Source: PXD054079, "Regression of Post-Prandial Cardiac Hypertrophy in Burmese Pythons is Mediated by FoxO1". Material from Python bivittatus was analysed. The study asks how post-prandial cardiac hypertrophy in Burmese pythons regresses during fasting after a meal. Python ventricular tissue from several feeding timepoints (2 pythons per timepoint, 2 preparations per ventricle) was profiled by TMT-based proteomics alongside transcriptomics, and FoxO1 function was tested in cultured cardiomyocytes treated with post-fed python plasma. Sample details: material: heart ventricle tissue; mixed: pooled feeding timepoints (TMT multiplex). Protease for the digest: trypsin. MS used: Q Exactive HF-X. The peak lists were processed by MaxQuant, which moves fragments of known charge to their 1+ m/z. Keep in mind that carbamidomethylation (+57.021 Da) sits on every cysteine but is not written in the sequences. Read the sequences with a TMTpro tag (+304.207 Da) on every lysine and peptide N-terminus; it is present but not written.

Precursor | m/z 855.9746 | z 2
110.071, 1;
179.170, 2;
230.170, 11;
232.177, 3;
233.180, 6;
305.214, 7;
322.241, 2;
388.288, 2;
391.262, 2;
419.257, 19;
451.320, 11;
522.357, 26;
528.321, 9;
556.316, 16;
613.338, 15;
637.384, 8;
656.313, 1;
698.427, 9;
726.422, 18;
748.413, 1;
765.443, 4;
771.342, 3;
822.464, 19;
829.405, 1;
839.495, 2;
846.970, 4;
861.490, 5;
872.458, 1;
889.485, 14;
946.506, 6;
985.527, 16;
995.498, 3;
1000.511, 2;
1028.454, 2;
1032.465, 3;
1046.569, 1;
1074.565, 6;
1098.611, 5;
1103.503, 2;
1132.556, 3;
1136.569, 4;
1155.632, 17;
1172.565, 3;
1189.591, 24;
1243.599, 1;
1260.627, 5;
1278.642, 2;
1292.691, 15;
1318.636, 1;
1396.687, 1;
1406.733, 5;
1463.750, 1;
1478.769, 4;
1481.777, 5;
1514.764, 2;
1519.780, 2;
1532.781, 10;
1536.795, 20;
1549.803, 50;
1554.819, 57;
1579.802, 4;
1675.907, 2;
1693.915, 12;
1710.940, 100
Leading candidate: NHGLYGQDAK, 99%
Precursor error: +0.0 ppm; Share of listed intensity explained: 63%; Bond coverage: 9 of 9; Organism: Python bivittatus; Order not fixed by the main ion series: none
Interpreted peaks: {"451.320": "y1", "522.357": "y2", "637.384": "y3", "765.443": "y4", "822.464": "y5", "985.527": "y6", "1098.611": "y7", "1155.632": "y8", "1292.691": "y9", "419.257": "b1", "556.316": "b2", "613.338": "b3", "726.422": "b4", "889.485": "b5", "946.506": "b6", "1074.565": "b7", "1189.591": "b8", "1260.627": "b9", "748.413": "y4-NH3", "872.458": "b5-NH3", "1172.565": "b8-NH3", "1243.599": "b9-NH3", "391.262": "a1", "528.321": "a2", "698.427": "a4", "861.490": "a5", "1046.569": "a7", "846.970": "parent-H2O(2+)", "1710.940": "parent", "110.071": "imm H", "305.214": "tag ion"}